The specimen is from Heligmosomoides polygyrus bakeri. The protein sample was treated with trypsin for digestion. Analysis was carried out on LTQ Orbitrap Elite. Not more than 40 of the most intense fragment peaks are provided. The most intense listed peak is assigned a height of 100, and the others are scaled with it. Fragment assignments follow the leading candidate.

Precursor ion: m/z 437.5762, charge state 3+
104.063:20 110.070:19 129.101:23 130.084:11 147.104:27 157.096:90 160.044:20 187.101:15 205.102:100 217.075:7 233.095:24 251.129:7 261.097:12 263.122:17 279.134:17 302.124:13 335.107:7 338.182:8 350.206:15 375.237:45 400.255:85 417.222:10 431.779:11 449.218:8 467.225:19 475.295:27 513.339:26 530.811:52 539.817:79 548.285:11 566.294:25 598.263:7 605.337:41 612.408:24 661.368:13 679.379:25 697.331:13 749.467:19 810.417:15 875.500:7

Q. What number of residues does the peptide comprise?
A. The peptide has 12 residues.

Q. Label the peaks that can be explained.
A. y4 400.255; y5 +I 513.339; y6 +V 612.408; y7 +H 749.467; y7++ 375.237; y8++ +L 431.779; y9++ +S 475.295; y10++ +E 539.817; y11++ +M 605.337; b2 +TM 233.095; y1-H2O 129.101; y10-H2O++ 530.811; a2 205.102; VG internal 157.096; SLH internal 338.182; ESLH internal 467.225; immonium H 110.070

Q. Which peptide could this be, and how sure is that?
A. TMESLHVIPVGK
ID confidence: confident, 99%
Could also be: none close

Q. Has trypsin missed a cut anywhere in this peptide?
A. None present.

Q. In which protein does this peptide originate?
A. GLOBIN domain-containing protein (HPBE_LOCUS26522, A0A183GV03), residues 28 to 39 (not unique: other genes encoding it, 1).

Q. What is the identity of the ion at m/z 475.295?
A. m/z 475.295 represents y9++, namely the last 9 residues (SLHVIPVGK), charge 2+.